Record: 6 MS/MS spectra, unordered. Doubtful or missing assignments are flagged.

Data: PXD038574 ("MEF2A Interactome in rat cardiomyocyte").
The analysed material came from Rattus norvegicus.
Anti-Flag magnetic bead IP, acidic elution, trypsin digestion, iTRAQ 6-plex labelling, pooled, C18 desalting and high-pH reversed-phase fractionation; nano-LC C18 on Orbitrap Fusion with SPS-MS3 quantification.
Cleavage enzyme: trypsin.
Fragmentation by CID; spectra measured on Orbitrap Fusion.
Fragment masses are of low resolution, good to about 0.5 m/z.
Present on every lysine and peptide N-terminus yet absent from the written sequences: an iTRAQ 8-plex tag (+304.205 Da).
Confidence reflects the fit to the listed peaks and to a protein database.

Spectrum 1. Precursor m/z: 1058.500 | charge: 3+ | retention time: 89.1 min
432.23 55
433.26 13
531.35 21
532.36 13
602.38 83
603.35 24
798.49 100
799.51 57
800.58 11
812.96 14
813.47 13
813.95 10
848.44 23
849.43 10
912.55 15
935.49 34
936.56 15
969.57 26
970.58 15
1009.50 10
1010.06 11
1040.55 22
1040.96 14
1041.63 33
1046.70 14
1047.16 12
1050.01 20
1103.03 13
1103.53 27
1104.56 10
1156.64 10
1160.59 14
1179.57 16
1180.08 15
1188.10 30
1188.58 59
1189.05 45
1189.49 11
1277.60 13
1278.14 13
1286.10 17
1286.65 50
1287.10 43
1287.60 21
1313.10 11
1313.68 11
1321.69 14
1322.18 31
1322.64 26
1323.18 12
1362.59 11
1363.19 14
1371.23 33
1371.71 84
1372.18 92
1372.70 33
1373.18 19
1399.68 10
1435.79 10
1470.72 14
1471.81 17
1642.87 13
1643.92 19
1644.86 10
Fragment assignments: 432.23 (y_3); 433.26 (y_3 iso1); 531.35 (y_4); 602.38 (y_5); 603.35 (y_5 iso1); 798.49 (y_7); 799.51 (y_7 iso1); 812.96 (b_15-18(2+)); 848.44 (b_5); 849.43 (b_5 iso1); 912.55 (y_8); 935.49 (b_6); 936.56 (b_6 iso1); 969.57 (y_9); 970.58 (y_9 iso1); 1010.06 (b_19(2+)); 1040.55 (y_10); 1103.03 (b_21(2+)); 1103.53 (b_8); 1104.56 (b_8 iso1); 1160.59 (b_9); 1179.57 (b_23-18(2+)); 1188.58 (b_23(2+)); 1277.60 (b_25-18(2+)); 1286.65 (b_25(2+)); 1322.18 (b_26(2+)); 1371.71 (b_27(2+)); 1399.68 (b_12); 1435.79 (b_28(2+)); 1470.72 (b_13); 1642.87 (b_15)
Suggested sequence: VEGEESPAGPAAATASSN[+0.9840]SDAGNPVAVQER (possible, 50%); VEGEESPAGPAAATASSNSDAGN[+0.9840]PVAVQER (unlikely, 10%)
The site of the modification is ambiguous.
Observed mass: 3172.478 Da

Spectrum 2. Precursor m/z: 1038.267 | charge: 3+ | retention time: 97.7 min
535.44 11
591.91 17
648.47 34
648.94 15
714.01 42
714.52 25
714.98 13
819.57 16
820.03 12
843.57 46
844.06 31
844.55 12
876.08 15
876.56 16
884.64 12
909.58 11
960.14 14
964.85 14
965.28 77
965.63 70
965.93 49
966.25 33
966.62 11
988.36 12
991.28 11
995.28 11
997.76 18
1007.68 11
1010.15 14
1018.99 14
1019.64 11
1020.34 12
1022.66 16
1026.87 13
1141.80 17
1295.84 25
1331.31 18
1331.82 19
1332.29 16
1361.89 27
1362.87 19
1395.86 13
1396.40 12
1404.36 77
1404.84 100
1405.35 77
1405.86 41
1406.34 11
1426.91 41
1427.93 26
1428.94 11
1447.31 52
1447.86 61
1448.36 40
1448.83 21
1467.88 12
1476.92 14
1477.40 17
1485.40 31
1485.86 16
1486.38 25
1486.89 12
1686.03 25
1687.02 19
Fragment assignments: 535.44 (b_4(2+)); 591.91 (b_5(2+)); 648.47 (b_6(2+)); 714.01 (b_7(2+)); 820.03 (b_9(2+)); 844.06 (y_10(2+)); 876.56 (b_10(2+)); 884.64 (b_2); 909.58 (y_11(2+)); 965.93 (y_12(2+)); 997.76 (y_3); 1022.66 (y_13(2+)); 1141.80 (y_5); 1295.84 (b_6); 1331.31 (y_16(2+)); 1361.89 (y_7); 1362.87 (y_7 iso1); 1426.91 (b_7); 1427.93 (b_7 iso1)
Suggested sequence: FKGQILMPN[+0.9840]IGYGSNKK (possible, 60%); FKGQILMPNIGYGSNKK as its M+1 isotope (unlikely, 5%)
Deamidation and a 13C precursor both add about 1 Da.
Observed mass: 3111.779 Da

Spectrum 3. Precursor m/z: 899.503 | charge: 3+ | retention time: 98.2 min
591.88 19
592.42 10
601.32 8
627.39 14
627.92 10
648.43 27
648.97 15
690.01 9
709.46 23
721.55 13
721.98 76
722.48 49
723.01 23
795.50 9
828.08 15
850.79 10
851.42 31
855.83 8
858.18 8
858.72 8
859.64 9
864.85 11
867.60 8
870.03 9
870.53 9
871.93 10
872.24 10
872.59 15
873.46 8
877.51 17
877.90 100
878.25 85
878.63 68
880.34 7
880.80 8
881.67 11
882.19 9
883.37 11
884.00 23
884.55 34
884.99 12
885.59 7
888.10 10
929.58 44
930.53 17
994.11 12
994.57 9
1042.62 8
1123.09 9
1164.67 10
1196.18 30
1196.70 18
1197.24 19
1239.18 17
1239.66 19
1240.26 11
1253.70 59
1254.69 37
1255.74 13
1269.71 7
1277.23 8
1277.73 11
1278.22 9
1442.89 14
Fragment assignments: 591.88 (b_5(2+)); 627.39 (y_9(2+)); 648.43 (b_6(2+)); 709.46 (y_4); 721.98 (b_7(2+)); 867.60 (b_2-17); 872.59 (y_5); 873.46 (y_5 iso1); 877.90 (y_13(2+)); 884.00 (b_10(2+)); 929.58 (y_6); 930.53 (y_6 iso1); 994.11 (b_12(2+)); 1042.62 (y_7); 1123.09 (b_15(2+) or y_15(2+)); 1253.70 (y_9); 1254.69 (y_9 iso1); 1442.89 (b_7)
Suggested sequence: FKGQILM[+15.9949]PNIGYGSNK as its M+1 isotope (possible, 60%); FKGQILM[+15.9949]PN[+0.9840]IGYGSNK (unlikely, 25%)
Observed mass: 2695.487 Da (M+1 peak)

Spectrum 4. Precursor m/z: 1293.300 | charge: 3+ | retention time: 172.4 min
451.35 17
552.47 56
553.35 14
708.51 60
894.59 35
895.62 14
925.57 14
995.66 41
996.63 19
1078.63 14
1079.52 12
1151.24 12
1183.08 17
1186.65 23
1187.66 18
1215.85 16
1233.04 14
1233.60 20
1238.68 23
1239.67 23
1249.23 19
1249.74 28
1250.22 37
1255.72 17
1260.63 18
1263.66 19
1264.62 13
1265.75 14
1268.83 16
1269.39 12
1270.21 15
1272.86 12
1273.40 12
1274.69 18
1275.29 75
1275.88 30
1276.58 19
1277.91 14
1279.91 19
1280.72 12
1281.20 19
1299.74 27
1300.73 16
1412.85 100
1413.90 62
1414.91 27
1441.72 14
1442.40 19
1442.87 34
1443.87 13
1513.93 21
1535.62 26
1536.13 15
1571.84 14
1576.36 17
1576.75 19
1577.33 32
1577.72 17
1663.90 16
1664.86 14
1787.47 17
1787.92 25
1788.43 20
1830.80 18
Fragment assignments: 451.35 (y_1); 552.47 (y_2); 553.35 (y_2 iso1); 708.51 (y_4); 894.59 (y_5); 895.62 (y_5 iso1); 925.57 (b_6); 995.66 (y_6); 996.63 (y_6 iso1); 1186.65 (b_8); 1187.66 (b_8 iso1); 1233.04 (y_19(2+)); 1238.68 (y_8); 1299.74 (b_9); 1300.73 (b_9 iso1); 1412.85 (b_10); 1413.90 (b_10 iso1); 1441.72 (b_23(2+)); 1442.87 (y_10); 1443.87 (y_10 iso1); 1513.93 (b_11); 1571.84 (y_11); 1576.36 (b_25-18(2+))
Suggested sequence: SGTIFDNFLITNDEAYAEEFGNETWGVTK as its M+1 isotope (possible, 40%); SGTIFDNFLITN[+0.9840]DEAYAEEFGNETWGVTK (unlikely, 25%); SGTIFDNFLITNDEAYAEEFGN[+0.9840]ETWGVTK (unlikely, 10%); SGTIFDN[+0.9840]FLITNDEAYAEEFGNETWGVTK (unlikely, 5%)
Observed mass: 3876.878 Da (M+1 peak)

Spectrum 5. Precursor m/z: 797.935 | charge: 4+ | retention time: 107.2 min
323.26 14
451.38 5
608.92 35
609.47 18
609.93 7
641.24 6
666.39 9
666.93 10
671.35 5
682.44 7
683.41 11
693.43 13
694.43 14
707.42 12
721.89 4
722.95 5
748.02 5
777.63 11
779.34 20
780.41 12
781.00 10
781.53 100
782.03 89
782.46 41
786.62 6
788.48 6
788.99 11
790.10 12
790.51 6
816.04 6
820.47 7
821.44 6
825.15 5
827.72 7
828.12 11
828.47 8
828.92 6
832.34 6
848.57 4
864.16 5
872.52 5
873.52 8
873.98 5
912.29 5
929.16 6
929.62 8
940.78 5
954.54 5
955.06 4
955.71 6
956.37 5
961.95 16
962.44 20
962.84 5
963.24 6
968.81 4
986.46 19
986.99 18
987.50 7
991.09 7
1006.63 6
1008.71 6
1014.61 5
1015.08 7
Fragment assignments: 451.38 (y_1); 608.92 (y_5(2+)); 666.39 (y_6(2+)); 707.42 (b_4); 721.89 (b_10(2+)); 779.34 (b_11(2+)); 790.10 (y_14(3+)); 820.47 (b_5); 828.12 (y_15(3+)); 872.52 (b_12(2+)); 873.52 (y_9(2+)); 986.46 (b_14(2+)); 1015.08 (b_15(2+))
Suggested sequence: SVSELPIM[+15.9949]HQDWLN[+0.9840]GKEFK as its M+1 isotope (probable, 90%)
Chemical formula: C123[13C]21H227N34[15N]3O41S
Calculated mass: 3186.7151 Da
Observed mass: 3187.711 Da (M+1 peak)

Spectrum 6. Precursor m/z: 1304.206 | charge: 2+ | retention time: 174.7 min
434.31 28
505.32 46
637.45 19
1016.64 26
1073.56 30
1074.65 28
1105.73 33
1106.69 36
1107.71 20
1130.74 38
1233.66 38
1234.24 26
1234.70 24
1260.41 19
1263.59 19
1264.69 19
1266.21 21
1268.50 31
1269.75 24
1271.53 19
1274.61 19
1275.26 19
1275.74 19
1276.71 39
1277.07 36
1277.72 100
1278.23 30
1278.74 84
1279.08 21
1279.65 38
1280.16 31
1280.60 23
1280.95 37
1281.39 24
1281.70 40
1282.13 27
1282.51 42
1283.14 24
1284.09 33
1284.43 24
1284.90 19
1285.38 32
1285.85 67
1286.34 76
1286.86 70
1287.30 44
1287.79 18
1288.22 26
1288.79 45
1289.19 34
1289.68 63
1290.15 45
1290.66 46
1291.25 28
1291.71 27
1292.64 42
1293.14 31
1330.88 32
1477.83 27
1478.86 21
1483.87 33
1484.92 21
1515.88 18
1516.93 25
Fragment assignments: 434.31 (b_1); 505.32 (b_2); 637.45 (y_3); 1016.64 (y_6); 1130.74 (b_8); 1276.71 (y_8); 1330.88 (b_10); 1477.83 (b_11); 1478.86 (b_11 iso1)
Suggested sequence: EAPGPINFTVFLTMFGEK as its M+1 isotope (unlikely, 35%)
Observed mass: 2606.397 Da (M+1 peak)